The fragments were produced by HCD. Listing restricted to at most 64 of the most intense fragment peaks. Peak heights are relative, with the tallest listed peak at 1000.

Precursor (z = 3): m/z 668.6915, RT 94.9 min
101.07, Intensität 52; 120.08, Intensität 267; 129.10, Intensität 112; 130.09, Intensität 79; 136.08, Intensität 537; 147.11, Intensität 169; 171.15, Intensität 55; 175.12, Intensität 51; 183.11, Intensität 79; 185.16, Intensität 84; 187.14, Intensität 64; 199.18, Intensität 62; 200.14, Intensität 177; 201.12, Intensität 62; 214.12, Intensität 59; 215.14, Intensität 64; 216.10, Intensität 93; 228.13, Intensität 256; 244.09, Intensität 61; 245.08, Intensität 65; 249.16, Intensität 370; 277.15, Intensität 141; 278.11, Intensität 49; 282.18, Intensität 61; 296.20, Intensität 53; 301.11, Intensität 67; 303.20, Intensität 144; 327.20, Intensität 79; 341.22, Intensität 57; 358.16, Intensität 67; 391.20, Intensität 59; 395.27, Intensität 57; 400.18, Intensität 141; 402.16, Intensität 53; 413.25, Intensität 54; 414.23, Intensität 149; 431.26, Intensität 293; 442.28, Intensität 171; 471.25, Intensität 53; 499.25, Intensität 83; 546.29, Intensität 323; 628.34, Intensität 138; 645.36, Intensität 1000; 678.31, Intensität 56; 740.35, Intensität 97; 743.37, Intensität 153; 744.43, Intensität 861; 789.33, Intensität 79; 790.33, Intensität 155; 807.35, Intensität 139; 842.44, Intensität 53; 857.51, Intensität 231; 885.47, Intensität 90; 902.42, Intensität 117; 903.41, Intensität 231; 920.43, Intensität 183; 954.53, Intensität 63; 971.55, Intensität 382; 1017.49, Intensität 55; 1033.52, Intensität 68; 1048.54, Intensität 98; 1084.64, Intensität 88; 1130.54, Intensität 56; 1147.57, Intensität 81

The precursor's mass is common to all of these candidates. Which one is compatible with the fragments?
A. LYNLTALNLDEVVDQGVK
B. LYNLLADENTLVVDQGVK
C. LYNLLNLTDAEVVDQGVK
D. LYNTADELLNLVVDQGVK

D = LYNTADELLNLVVDQGVK.

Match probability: 0.99
Matched peaks: 101.07 -> immonium Q | 129.10 -> y1-18 | 130.09 -> y1-17 | 136.08 -> immonium Y | 147.11 -> y1 | 200.14 -> internal-LN-28 | 216.10 -> internal-NT | 228.13 -> internal-LN | 244.09 -> internal-DQ | 245.08 -> internal-DE | 249.16 -> a2 | 277.15 -> b2 | 278.11 -> internal-YN | 301.11 -> internal-DQG | 303.20 -> y3 | 327.20 -> internal-NLV | 341.22 -> internal-LLN | 358.16 -> internal-DEL | 391.20 -> b3 | 400.18 -> internal-VDQG | 402.16 -> internal-NTAD | 413.25 -> y4-18 | 414.23 -> y4-17 | 431.26 -> y4 | 546.29 -> y5 | 645.36 -> y6 | 678.31 -> b6 | 744.43 -> y7 | 790.33 -> b7-17 | 807.35 -> b7 | 857.51 -> y8 | 902.42 -> b8-18 | 903.41 -> b8-17 | 920.43 -> b8 | 954.53 -> y9-17 | 971.55 -> y9 | 1033.52 -> b9 | 1084.64 -> y10 | 1130.54 -> b10-17 | 1147.57 -> b10